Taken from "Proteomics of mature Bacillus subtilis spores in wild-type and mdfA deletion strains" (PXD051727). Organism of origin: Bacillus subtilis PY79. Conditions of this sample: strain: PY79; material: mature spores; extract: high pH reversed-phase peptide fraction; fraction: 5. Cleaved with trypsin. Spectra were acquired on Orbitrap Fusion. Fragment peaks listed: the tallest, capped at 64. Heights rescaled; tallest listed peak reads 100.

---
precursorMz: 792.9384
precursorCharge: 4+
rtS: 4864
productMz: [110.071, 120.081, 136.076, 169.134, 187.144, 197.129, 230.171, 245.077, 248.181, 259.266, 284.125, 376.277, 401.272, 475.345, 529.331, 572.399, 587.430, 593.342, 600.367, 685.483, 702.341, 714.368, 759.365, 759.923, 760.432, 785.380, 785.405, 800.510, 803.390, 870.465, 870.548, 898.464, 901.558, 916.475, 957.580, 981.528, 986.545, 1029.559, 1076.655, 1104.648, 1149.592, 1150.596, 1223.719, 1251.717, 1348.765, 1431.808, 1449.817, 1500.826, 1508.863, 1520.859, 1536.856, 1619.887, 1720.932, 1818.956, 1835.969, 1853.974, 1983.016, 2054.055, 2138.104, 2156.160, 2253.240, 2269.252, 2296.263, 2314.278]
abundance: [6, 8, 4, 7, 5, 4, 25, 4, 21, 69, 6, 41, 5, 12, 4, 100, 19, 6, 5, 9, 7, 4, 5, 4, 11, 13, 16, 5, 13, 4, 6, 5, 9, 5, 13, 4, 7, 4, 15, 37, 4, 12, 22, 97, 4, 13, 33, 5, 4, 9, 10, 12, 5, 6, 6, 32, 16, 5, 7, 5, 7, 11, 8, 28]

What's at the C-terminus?
The residue is lysine (K).

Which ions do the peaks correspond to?
y1 +K[TMT6plex] 376.277 | y2 +V 475.345 | y3 +P 572.399 | y4 +I 685.483 | y5 +D 800.510 | y6 +T 901.558 | b1 +[TMT6plex]-K[TMT6plex] 587.430 | b4 +PGE 870.548 | b5 +S 957.580 | b6 +F 1104.648 | b7 +F 1251.717 | b8 +P 1348.765 | b9 +T 1449.817 | b10 +S 1536.856 | b13 +TTD 1853.974 | b14 +E 1983.016 | b15 +A 2054.055 | b9-H2O 1431.808 | b10-H2O²⁺ 759.923 | b11-H2O 1619.887 | b12-H2O 1720.932 | b13-H2O 1835.969 | a6 1076.655 | a7 1223.719 | a10 1508.863 | PV-CO internal 169.134 | PV internal 197.129 | DE internal 245.077 | PGE internal 284.125 | immonium F 120.081 | whole tag 230.171

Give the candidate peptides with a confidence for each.
[TMT6plex]-K[TMT6plex]PGESFFPTSTTDEATLTDIPVK[TMT6plex] [near certain]